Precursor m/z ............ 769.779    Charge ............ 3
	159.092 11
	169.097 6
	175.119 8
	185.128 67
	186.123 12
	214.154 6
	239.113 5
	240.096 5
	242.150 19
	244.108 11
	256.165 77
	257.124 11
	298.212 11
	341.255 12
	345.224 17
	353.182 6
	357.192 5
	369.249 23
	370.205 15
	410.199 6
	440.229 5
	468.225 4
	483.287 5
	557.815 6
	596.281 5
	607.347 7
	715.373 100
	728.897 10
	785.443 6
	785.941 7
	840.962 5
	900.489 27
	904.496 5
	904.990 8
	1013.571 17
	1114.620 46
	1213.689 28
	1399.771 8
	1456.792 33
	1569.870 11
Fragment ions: 159.092 immonium W, 175.119 y1, 185.128 b2, 214.154 int(LQ-CO), 242.150 int(LQ), 244.108 int(GW), 256.165 b3, 257.124 int(QQ), 298.212 int(IAI), 341.255 a4, 345.224 y3, 357.192 int(IGW), 369.249 b4, 370.205 int(LQQ), 557.815 y10++, 607.347 y11++, 715.373 y7, 728.897 y13++, 785.443 y14++, 785.941 y14++ M+1, 840.962 y15-NH3++, 900.489 y8, 904.496 y16-H2O++, 904.990 y16-NH3++, 1013.571 y9, 1114.620 y10, 1213.689 y11, 1399.771 y12, 1456.792 y13, 1569.870 y14
Match: AIAILQQIGWVTLK(+57.02)PGTDAVR (confidence 0.90)
PTMs: carbamidomethylation on K14
Monoisotopic mass: 2306.3111 Da
Neutral mass: 2306.315 Da
Order not shown by the fragments: A1-I2, L5-Q7, P15-D18, A19-V20

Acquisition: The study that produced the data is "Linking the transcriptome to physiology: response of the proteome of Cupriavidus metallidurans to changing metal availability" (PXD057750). Material from Cupriavidus metallidurans CH34 was analysed. Recorded for this sample: medium: Tris-buffered mineral salt medium with sodium gluconate. Peptides were generated by digestion with trypsin. Instrument: Orbitrap Exploris 480, HCD.